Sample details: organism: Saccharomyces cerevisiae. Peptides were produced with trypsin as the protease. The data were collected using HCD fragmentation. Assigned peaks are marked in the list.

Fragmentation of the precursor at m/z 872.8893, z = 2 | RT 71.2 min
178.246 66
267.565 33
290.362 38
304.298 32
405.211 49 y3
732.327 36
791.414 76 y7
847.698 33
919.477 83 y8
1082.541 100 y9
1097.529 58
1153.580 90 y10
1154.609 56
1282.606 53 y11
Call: DAM(ox)EEAYQTTALTER [strong]
Formula: C71H113N19O30S
Monoisotopic mass: 1743.7621 Da
Precursor mass error: +1.1 ppm
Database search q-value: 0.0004
Stretches of unproven order: D1-E4, T9-L12, T13-R15